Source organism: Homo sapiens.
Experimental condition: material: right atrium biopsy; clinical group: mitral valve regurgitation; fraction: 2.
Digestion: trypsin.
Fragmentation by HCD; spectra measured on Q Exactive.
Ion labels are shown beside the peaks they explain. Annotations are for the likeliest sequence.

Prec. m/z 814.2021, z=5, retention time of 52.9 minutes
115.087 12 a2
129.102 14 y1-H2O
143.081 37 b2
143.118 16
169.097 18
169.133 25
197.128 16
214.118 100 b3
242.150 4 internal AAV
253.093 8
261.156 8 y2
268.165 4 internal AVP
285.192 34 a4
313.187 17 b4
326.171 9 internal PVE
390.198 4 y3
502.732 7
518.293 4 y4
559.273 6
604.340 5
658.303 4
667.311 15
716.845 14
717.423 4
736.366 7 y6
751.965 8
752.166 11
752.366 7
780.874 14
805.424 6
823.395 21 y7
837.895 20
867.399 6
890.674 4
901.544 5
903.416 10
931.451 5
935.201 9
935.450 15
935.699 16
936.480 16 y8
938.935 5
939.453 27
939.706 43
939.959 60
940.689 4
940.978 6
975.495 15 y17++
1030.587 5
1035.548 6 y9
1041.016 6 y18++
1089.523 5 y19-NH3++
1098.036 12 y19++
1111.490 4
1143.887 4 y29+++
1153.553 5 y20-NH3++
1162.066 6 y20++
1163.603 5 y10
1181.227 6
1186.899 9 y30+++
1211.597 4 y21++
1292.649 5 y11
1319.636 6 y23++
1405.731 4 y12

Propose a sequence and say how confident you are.
1. AAAVPVEFQEHHLSEVQNMASEEKLEQVLSSMKENK (0.99)

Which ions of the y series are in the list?
y2, y3, y4, y6, y7, y8, y9, y10, y11, y12, y17, y18, y19, y20, y21, y23, y29 and y30.

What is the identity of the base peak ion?
m/z 214.118 is assigned as b3, that is, the first 3 residues (AAA), charge 1+.

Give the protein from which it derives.
Isocitrate dehydrogenase [NAD] subunit beta, mitochondrial (IDH3B, O43837), residues 73 to 108.